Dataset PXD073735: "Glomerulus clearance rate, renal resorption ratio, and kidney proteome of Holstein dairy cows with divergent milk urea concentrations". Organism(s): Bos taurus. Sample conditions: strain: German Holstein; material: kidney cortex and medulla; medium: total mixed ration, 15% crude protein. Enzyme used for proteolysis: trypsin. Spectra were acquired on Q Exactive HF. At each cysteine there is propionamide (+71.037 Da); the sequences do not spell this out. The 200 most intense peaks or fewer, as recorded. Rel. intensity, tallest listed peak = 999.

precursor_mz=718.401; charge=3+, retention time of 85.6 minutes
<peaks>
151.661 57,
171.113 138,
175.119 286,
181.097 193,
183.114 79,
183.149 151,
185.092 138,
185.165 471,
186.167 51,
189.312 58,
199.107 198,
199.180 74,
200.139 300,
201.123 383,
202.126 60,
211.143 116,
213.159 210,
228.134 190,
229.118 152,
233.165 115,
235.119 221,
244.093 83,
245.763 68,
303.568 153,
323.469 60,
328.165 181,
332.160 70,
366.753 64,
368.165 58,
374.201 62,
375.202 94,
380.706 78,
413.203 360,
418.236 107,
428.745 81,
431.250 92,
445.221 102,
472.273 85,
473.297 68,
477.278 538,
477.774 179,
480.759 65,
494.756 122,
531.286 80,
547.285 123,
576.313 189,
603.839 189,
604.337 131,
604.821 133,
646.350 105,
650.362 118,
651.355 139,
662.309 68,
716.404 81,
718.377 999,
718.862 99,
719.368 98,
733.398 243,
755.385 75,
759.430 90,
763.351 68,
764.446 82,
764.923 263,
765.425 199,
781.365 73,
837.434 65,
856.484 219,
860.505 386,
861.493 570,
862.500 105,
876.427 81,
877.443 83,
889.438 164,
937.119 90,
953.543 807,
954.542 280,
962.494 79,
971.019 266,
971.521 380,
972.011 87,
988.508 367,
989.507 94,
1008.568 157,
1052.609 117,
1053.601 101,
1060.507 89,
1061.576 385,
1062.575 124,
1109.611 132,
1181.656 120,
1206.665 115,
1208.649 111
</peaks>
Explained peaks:
| m/z | ion |
|---|---|
| 175.119 | y1 |
| 185.165 | a2 |
| 186.167 | a2 M+1 |
| 213.159 | b2 |
| 413.203 | int PSID |
| 418.236 | y4 |
| 428.745 | y8^2 |
| 477.278 | y9^2 |
| 477.774 | b9-H2O^2 |
| 547.285 | y5 |
| 576.313 | int PHLEV |
| 646.350 | y6 |
| 716.404 | y13^2 |
| 759.430 | y7 |
| 764.923 | y14^2 |
| 765.425 | y14^2 M+1 |
| 856.484 | y8 |
| 953.543 | y9 |
| 954.542 | y9 M+1 |
| 962.494 | y18-NH3^2 |
| 971.019 | y18^2 |
| 971.521 | y18^2 M+1 |
| 1052.609 | y10 |
| 1181.656 | y11 |
Peptide candidates:
- VLPSIDPHLEVPPIVEVGSR, near certain, 99%
Mods: none; Chemical formula: C98H161N25O29; Monoisotopic mass: 2152.1892 Da; Intensity explained: 36%; Bond coverage: 12 of 19; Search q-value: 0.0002; Neutral mass: 2152.181 Da; Peptide ends: one end was not made by the enzyme; Residues the ladder does not order: V1-L2, P3-D6, H8-L9, V17-S19